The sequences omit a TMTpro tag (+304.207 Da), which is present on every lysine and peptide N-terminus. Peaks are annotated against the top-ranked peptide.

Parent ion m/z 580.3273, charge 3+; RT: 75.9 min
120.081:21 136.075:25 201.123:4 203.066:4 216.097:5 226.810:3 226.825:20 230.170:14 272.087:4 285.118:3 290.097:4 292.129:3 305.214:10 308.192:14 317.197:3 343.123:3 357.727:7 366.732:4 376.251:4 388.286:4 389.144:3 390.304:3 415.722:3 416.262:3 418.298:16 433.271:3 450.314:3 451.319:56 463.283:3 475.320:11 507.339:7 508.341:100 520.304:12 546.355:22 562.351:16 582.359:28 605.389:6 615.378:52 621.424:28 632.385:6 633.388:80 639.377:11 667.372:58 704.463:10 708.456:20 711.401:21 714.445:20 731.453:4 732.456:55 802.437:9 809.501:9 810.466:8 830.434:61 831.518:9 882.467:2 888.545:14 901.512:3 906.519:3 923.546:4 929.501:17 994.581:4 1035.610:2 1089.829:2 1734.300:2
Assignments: 451.32 (y1 +K), 582.36 (y2 +M), 711.40 (y3 +E), 810.47 (y4 +V), 376.25 (b1 +A), 463.28 (b2 +S), 520.30 (b3 +G), 667.37 (b4 +F), 830.43 (b5 +Y), 929.50 (b6 +V), 639.38 (a4), 802.44 (a5), 901.51 (a6), 292.13 (int(SGF)), 120.08 (immonium F), 136.08 (immonium Y), 305.21 (intact tag)
Leading candidate: ASGFYVVEMK, 99%
Modifications: only the fixed ones
Theoretical neutral mass: 1737.9621 Da
Error: -1.2 ppm
Source protein: Putative lipoprotein (Bd0296, Q6MR05)
Residues: 437-446
Stretches of unproven order: none
Probable second peptide in the scan: LGASVVGFSDSANTSLGK/4 at m/z 580.33, with 475.32 (b2), 508.34 (y2), 546.36 (b3), 621.42 (y3), 633.39 (b4), 708.46 (y4), 732.46 (b5), 809.50 (y5), 888.55 (b7), 923.55 (y6), 994.58 (y7), 1035.61 (b8)

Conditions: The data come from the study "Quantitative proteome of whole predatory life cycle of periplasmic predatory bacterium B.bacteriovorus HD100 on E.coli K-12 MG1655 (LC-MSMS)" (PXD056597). Sample species: Bdellovibrio bacteriovorus HD100. Experimental condition: strain: HD100 and K-12 MG1655; material: cell pellet; genotype: wild type; medium: Ca/HEPES buffer. Digestion enzyme: trypsin. These spectra were measured on Orbitrap Fusion Lumos.